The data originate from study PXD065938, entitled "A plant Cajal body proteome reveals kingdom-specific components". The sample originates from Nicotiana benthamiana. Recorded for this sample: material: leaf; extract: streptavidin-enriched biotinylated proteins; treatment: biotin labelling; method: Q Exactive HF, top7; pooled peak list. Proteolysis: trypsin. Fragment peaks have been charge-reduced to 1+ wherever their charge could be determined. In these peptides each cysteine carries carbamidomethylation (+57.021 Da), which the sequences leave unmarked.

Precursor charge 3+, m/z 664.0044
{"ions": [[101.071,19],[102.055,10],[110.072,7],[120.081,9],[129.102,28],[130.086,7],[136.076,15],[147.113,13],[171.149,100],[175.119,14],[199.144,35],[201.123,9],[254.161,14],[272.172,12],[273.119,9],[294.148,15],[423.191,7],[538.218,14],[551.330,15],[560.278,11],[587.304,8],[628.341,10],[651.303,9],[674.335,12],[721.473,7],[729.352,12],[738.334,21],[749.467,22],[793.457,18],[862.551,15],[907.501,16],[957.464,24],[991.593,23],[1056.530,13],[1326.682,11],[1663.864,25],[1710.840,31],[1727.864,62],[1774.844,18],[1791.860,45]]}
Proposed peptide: VVPRPTVLENM(ox)SLDEM(ox)K
Posterior probability: 0.99
Modified residues: oxidation on M11 and oxidation on M16; Chemical formula: C84H144N22O29S2; Calculated mass: 1988.9911 Da; Mass error: +0.1 ppm; Order not fixed by the main ion series: P3-V7, N10-M11
Peak annotations: 102.055 is immonium E, 129.102 is y1-H2O, 130.086 is y1-NH3, 147.113 is y1, 171.149 is a2, 199.144 is b2, 201.123 is int(TV), 254.161 is int(PR), 294.148 is y2, 423.191 is y3, 538.218 is y4, 551.330 is int(PRPTV), 587.304 is y5-CH4SO, 651.303 is y5, 674.335 is y6-CH4SO, 721.473 is a7, 738.334 is y6, 749.467 is b7, 862.551 is b8, 991.593 is b9, 1727.864 is y15-CH4SO, 1774.844 is y15-NH3, 1791.860 is y15